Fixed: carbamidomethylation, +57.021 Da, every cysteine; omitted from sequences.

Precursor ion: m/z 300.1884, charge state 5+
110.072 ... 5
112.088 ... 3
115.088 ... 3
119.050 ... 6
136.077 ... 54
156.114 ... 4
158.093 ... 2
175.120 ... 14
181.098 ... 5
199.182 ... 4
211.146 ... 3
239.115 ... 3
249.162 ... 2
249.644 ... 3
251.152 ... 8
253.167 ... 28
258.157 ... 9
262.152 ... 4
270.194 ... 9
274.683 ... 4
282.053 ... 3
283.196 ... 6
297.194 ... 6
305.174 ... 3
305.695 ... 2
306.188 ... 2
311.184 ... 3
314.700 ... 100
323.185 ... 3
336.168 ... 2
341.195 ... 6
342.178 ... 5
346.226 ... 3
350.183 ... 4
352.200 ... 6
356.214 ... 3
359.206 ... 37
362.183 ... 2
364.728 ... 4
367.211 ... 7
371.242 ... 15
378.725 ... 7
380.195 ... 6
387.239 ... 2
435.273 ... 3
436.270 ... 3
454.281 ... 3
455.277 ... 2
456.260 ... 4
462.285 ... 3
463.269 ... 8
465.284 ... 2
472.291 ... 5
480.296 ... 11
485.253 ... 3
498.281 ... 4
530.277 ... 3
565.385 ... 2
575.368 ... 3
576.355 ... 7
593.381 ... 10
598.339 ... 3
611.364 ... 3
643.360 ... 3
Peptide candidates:
- KTHLLYILRPSR (confidence 0.99)
Modified residues: none | Formula: C69H117N21O16 | Bonds covered: 9 of 11 | Source protein: Dickkopf-like protein 1 (DKKL1, Q9UK85) | Protein positions: 229-240 | Species: Homo sapiens | Order not fixed by the main ion series: K1-H3
Explained peaks: 110.072 = imm H | 112.088 = imm R-NH3 | 136.077 = imm Y | 158.093 = y(1)-NH3 | 175.120 = y(1) | 239.115 = internal TH | 249.644 = y(4)-NH3^2+ | 251.152 = internal HL | 258.157 = y(4)^2+ | 262.152 = y(2) | 270.194 = internal LR | 297.194 = b(5)^2+ | 305.695 = y(5)-H2O^2+ | 306.188 = y(5)-NH3^2+ | 314.700 = y(5)^2+ | 341.195 = y(3)-H2O | 342.178 = y(3)-NH3 | 350.183 = b(3)-NH3 | 352.200 = internal THL | 359.206 = y(3) | 367.211 = b(3) | 371.242 = y(6)^2+ | 378.725 = b(6)^2+ | 435.273 = b(7)^2+ | 454.281 = internal LRPS | 462.285 = b(4)-H2O | 463.269 = b(4)-NH3 | 465.284 = internal THLL | 480.296 = b(4) | 498.281 = y(4)-NH3 | 565.385 = a(5) | 575.368 = b(5)-H2O | 576.355 = b(5)-NH3 | 593.381 = b(5) | 611.364 = y(5)-NH3

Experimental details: The sample under study is from Homo sapiens. Enzyme used for proteolysis: trypsin. Fragmentation by HCD.